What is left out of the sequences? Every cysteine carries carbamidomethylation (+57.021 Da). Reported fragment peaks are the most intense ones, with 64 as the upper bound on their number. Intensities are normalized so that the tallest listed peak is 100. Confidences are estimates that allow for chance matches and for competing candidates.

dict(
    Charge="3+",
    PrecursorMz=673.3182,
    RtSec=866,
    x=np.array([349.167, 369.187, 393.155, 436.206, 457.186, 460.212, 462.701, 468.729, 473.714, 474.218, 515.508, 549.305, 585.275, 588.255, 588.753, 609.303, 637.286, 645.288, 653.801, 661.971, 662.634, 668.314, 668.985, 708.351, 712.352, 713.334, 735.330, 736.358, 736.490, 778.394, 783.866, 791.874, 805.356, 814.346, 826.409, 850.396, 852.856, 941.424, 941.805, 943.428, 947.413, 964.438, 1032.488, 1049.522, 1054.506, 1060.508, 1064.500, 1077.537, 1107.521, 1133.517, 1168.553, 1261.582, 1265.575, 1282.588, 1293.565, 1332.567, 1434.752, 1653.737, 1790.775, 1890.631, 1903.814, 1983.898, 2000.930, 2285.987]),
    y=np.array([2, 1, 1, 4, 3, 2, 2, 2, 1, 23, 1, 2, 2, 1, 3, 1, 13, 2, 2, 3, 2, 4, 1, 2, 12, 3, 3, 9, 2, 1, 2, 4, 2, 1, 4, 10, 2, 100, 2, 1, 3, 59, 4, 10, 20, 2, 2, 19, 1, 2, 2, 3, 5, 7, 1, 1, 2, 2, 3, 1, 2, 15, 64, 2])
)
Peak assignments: 349.167: y3, 436.206: y4, 712.352: y6, 826.409: y7, 941.424: y8, 1054.506: y9, 1168.553: y10, 1282.588: y11, 474.218: b4, 637.286: b5, 736.358: b6, 850.396: b7, 964.438: b8, 1077.537: b9, 653.801: b11^2+, 735.330: b12^2+, 791.874: b13^2+, 462.701: y8-17^2+, 1265.575: y11-17, 457.186: b4-17, 947.413: b8-17, 473.714: b8-18^2+, 1060.508: b9-17, 588.255: b10-17^2+, 645.288: b11-17^2+, 1049.522: a9
Candidates, best first:
1. HHQAYVNNIN(deam)NYISSDK 60%
2. HHQAYVNNINN(deam)YISSDK 35%
The doubt is over which residue is modified.
From protein: Superoxide dismutase (MnSOD1a, Q4TUC7)
Position in protein: 31-47
Taxon: Phytophthora nicotianae
Measured neutral mass: 2016.933 Da

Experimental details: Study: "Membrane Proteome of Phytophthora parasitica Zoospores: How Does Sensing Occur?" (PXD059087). The sample material stems from Phytophthora nicotianae. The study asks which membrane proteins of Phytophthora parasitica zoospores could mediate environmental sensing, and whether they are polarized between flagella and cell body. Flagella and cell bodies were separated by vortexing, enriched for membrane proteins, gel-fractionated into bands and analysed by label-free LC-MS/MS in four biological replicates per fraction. Recorded for this sample: material: zoospore flagella membrane fraction; time: zoospore stage; medium: V8 liquid medium, then 2% water agar for 7 days, zoospores released in water; extract: membrane-enriched (Mem-PER), SDS-PAGE gel band in-gel tryptic digest. The enzyme used for digestion was trypsin. The mass spectrometer was timsTOF Pro.